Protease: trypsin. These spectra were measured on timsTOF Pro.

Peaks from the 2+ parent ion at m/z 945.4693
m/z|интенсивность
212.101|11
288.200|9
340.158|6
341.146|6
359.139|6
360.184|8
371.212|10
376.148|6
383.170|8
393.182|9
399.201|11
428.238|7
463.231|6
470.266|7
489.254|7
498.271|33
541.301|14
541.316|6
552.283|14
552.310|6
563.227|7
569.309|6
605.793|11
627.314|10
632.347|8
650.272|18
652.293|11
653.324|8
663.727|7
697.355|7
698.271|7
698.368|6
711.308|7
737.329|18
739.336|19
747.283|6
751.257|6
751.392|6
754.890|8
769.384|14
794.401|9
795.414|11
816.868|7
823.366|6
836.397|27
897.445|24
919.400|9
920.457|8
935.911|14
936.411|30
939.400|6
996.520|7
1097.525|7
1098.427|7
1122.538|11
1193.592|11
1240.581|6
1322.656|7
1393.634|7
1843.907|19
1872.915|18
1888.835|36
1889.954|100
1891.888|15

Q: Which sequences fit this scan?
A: AQAQVAQAEAQYQQSIR (90%)

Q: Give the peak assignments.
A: 288.20 y2, 399.20 b4, 498.27 b5, 552.28 b6-NH3, 569.31 b6, 697.36 b7, 794.40 y6, 897.45 b9, 1122.54 y9, 1193.59 y10, 1889.95 precursor

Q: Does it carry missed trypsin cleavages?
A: No missed sites.

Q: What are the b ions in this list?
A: b4, b5, b6, b7 and b9.

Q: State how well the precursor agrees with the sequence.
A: The computed m/z is 945.4768; the error is therefore -8.0 ppm.

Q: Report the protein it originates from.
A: HlyD family secretion protein (BruAb1_0317, Q57F67), residues 107 to 123.